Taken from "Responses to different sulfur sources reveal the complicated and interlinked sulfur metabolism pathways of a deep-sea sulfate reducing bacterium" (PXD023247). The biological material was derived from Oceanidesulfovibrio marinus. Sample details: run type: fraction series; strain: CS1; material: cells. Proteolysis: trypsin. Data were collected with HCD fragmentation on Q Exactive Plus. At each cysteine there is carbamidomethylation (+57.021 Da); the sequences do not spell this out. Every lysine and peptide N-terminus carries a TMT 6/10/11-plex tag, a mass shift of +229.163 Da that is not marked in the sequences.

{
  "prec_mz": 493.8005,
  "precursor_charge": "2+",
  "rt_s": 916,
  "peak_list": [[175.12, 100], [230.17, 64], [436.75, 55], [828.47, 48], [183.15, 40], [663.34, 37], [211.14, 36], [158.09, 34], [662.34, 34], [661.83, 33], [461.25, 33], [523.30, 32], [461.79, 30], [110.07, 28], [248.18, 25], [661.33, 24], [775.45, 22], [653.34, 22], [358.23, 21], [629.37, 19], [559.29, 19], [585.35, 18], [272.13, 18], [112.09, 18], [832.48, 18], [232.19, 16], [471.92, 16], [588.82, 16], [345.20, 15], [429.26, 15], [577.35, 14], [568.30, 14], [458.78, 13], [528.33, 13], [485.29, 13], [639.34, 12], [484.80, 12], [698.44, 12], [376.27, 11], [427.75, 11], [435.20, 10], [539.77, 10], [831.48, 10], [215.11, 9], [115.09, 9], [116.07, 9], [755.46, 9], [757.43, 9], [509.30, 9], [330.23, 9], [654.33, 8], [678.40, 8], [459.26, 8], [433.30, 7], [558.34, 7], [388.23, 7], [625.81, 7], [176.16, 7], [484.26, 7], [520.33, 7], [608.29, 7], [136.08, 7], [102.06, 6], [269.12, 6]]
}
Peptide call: QAVGLGGR [99%]
PTMs: only the fixed ones; Formula: C39[13C]4H76N13[15N]O12; Calculated mass: 985.5872 Da; Error: -0.7 ppm; Matched intensity: 33%; Backbone bonds with an ion: 7 of 7; Protein: Pyruvate:ferredoxin oxidoreductase (nifJ, A0ABX6NC80); Protein positions: 548-555; Taxon: Oceanidesulfovibrio marinus; Residues whose order the peaks leave open: none
What each peak is:
ion	m/z
R-NH3 immonium	112.09
y1-NH3	158.09
y1	175.12
y2-NH3	215.11
intact tag	230.17
y3-NH3	272.13
a1	330.23
b1	358.23
b2	429.26
y5	459.26
parent-H2O++	484.80
parent-NH3++	485.29
b3	528.33
y6	558.34
b4	585.35
y7	629.37
b5	698.44
b6	755.46